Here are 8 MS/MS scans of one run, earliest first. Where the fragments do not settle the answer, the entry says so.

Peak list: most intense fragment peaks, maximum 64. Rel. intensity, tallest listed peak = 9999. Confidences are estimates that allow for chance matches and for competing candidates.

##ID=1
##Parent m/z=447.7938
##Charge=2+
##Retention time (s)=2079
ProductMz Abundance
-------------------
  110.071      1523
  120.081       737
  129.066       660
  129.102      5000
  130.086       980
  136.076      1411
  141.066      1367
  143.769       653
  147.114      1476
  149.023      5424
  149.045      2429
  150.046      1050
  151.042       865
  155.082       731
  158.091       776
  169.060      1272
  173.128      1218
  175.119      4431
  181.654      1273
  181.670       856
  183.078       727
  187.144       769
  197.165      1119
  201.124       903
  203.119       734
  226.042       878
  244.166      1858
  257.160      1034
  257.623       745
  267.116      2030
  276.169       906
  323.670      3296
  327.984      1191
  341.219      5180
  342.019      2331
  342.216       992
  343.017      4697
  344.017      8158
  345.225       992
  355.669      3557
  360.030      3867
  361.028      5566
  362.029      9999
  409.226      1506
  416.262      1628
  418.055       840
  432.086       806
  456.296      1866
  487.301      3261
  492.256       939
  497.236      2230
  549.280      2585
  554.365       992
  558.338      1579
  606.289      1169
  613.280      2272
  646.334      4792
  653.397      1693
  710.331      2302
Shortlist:
  KIAQLPPK 0.90
Mass error: +3.6 ppm | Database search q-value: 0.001
Fragment ions:
y1-H2O 129.102
y1-NH3 130.086
y1 147.114
y2 244.166
y3 341.219
b5 554.365
y6 653.397
Further peaks fit a co-eluting peptide: EGAKEPATAAAAVR/3 at m/z 447.91, with y1 175.119, y3 345.225, y4 416.262, y5 487.301, y6 558.338

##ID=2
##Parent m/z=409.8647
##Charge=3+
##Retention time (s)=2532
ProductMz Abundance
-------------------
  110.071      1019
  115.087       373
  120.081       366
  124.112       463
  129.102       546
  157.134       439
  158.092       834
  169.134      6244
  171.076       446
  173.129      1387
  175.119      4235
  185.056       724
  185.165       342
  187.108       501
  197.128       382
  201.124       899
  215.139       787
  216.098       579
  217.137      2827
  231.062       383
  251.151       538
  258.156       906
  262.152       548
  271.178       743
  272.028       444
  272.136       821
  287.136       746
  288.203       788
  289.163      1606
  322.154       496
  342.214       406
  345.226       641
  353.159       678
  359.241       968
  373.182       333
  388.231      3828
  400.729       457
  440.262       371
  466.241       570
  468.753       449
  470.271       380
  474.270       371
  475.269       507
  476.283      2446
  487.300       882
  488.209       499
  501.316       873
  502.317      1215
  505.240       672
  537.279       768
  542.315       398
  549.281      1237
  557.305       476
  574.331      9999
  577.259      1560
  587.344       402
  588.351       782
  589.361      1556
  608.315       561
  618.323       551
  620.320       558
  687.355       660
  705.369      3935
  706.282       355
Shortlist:
  GSLHLAPDDM(+15.99)R 0.45
  M(+15.99)SC(+57.02)GRYPALR at M+1 0.05
More than one sequence is compatible with the scan.
Fragment ions, assuming the first:
imm. H 110.071
y1-NH3 158.092
y1 175.119
y2-CH4SO 258.156
y2 322.154
y3-CH4SO 373.182
y4-CH4SO 488.209
y10-NH3++ 577.259
Further peaks fit a co-eluting peptide: SAHGIAAAC(+57.02)TLR/3 at m/z 409.88, with y2 288.203, b4 353.159, b5 466.241, b6 537.279, y4 549.281, b7 608.315, y5 620.320

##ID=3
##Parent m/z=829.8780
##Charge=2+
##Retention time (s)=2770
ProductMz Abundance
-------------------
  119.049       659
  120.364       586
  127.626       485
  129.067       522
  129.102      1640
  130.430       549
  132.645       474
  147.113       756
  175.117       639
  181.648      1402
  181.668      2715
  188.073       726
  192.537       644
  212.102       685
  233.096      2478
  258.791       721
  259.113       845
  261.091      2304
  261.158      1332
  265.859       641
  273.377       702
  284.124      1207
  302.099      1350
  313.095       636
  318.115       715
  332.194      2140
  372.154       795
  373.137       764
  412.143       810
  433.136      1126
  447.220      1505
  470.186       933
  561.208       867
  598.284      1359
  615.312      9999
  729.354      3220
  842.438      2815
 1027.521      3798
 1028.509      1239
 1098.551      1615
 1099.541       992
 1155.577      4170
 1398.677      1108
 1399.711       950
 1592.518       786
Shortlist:
  MEGDAGAGQLNPADANK 0.99
Mass error: +2.9 ppm | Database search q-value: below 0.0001
Fragment ions:
int(AG) 129.067
y1-H2O 129.102
y1 147.113
int(NP) 212.102
a2 233.096
b2 261.091
y2 261.158
int(PAD) 284.124
int(EGD) 302.099
b3 318.115
y3 332.194
int(ADAN) 372.154
int(EGDA) 373.137
b4 433.136
y4 447.220
y6-NH3 598.284
y6 615.312
y7 729.354
y8 842.438
y10 1027.521
y11 1098.551
y12 1155.577
y15 1398.677

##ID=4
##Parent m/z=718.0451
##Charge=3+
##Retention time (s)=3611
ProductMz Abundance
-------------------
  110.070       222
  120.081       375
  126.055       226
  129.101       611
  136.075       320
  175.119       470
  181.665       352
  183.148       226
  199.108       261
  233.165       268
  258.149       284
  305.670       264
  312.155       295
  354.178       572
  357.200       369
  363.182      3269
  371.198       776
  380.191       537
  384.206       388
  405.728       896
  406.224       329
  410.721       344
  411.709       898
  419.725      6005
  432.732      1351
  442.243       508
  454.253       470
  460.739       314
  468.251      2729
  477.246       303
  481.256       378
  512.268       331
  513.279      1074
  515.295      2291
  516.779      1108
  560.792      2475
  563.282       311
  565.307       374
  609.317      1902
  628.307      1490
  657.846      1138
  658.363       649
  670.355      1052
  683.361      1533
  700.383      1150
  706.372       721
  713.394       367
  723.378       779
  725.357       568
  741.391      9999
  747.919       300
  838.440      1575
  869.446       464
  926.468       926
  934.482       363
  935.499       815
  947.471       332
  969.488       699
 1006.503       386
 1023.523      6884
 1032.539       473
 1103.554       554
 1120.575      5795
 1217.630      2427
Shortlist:
  IDIRGDAPPPPPGQPEPGVSR 0.99
Mass error: +2.9 ppm | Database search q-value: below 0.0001
Fragment ions:
y1 175.119
y5++ 258.149
b7++ 371.198
int(PPGQ) 380.191
b8-H2O++ 410.721
b8++ 419.725
int(DIRG) 442.243
b9++ 468.251
int(PPPGQ) 477.246
y10++ 512.268
y5 515.295
b10++ 516.779
y11++ 560.792
b11++ 565.307
y12++ 609.317
y13++ 657.846
b6 670.355
b14++ 706.372
a7 713.394
b7-H2O 723.378
b7 741.391
b8 838.440
y8 869.446
y9 926.468
b9 935.499
y10-NH3 1006.503
y10 1023.523
b10 1032.539
y11-NH3 1103.554
y11 1120.575
y12 1217.630

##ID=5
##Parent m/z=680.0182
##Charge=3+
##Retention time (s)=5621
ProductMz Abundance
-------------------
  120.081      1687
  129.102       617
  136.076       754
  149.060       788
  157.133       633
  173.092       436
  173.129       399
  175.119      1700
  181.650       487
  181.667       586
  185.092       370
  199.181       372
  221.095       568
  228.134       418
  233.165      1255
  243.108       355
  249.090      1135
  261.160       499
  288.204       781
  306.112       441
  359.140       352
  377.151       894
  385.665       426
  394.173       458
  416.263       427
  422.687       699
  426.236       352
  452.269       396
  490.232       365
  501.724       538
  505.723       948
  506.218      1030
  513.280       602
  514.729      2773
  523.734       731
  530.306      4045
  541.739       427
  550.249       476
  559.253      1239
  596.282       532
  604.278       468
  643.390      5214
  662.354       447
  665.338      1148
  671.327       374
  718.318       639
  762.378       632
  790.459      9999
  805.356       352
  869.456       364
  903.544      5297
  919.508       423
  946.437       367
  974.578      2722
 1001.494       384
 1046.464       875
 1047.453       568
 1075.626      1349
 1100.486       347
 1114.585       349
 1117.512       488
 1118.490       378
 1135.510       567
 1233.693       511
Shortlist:
  M(+15.99)TGALNNSGTTAIFINQLR 0.99
Mass error: +0.7 ppm | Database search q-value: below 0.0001
Fragment ions:
imm. F 120.081
int(TA) 173.092
y1 175.119
b2-CH4SO 185.092
a2 221.095
int(LN) 228.134
int(IF-CO) 233.165
int(NQ) 243.108
b2 249.090
int(IF) 261.160
y2 288.204
b3 306.112
b4-H2O 359.140
b4 377.151
y3 416.263
b5-CH4SO 426.236
y7++ 452.269
b5 490.232
y4-NH3 513.280
y4 530.306
b6 604.278
y5 643.390
b7 718.318
y6 790.459
b8 805.356
y7 903.544
y8 974.578
b11-H2O 1046.464
b11-NH3 1047.453
y9 1075.626
b12-NH3 1118.490
b12 1135.510
y11 1233.693

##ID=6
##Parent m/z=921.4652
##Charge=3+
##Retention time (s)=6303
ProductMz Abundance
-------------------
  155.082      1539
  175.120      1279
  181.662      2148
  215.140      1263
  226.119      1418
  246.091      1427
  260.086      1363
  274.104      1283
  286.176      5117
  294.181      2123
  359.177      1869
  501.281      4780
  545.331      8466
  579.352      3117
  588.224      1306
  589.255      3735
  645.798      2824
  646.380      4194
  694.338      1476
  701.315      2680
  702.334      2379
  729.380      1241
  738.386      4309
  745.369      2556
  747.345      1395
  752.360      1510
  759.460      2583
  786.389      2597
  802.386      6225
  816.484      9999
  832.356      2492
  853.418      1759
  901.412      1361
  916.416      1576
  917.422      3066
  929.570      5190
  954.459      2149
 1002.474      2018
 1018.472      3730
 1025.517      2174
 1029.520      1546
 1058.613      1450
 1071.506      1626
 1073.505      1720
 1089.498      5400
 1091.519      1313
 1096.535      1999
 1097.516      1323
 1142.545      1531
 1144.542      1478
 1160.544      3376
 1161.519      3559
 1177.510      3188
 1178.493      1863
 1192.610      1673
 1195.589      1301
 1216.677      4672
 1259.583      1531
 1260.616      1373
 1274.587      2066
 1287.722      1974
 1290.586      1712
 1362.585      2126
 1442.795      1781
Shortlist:
  SGDEAQLMTGVTGDLAGTELGLTPSLTK 0.99
Mass error: +1.7 ppm | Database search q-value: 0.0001
Fragment ions:
b3 260.086
int(TGD) 274.104
y5 545.331
b6 588.224
y6 646.380
b7 701.315
y7 759.460
y8 816.484
b8 832.356
y9 929.570
y10 1058.613
b11 1089.498
y12 1216.677
y13 1287.722
b14 1362.585
Further peaks fit a co-eluting peptide: NMITGAAQM(+15.99)DGAILVVAATDGPM(+15.99)PQTR/3 at m/z 921.11, with y1 175.120, b2 246.091, b3 359.177, y4 501.281, y6 745.369, y7 802.386, y8 917.422, y9 1018.472, y11 1160.544, b13 1290.586

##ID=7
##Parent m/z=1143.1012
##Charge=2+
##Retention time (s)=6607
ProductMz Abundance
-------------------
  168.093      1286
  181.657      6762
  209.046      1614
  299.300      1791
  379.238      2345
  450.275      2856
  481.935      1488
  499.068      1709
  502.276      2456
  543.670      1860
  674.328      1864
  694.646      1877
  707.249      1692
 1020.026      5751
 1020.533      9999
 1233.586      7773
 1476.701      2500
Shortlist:
  FVPPLAALGSVPVTFDGDQQAR 0.60
Fragment ions:
y4 502.276
y6 674.328
y20++ 1020.026
y20++ iso1 1020.533
y11 1233.586
y14 1476.701

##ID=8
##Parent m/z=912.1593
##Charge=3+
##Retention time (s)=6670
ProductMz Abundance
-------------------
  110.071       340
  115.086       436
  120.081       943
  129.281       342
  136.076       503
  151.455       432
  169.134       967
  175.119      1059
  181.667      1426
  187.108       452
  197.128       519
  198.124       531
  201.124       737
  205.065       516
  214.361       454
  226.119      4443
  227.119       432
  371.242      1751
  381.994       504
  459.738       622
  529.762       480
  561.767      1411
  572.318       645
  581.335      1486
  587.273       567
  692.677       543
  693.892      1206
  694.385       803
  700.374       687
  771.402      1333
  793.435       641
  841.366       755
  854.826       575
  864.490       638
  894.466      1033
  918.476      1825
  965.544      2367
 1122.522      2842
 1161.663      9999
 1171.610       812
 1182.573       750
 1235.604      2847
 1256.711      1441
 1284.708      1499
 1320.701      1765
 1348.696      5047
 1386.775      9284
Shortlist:
  SRDVELAFM(+15.99)GLIPQPVTATQLLYR 0.90
Mass error: +1.4 ppm | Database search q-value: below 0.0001
Fragment ions:
imm. F 120.081
imm. Y 136.076
int(PV-CO) 169.134
y1 175.119
int(PV) 197.128
int(PQ-CO) 198.124
int(VT) 201.124
int(M(+15.99)G) 205.065
int(PQ) 226.119
b8++ 459.738
b10++ 561.767
y10++ 581.335
b5 587.273
y12++ 693.892
b7 771.402
y7 864.490
b8 918.476
y8 965.544
b10 1122.522
y10 1161.663
b11-CH4SO 1171.610
b11 1235.604
a12 1320.701
b12 1348.696
y12 1386.775

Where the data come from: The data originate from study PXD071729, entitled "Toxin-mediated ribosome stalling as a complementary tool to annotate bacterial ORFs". This one is from Mycobacterium tuberculosis H37Rv. Digestion was done with trypsin. What were the spectra measured on? Orbitrap Eclipse.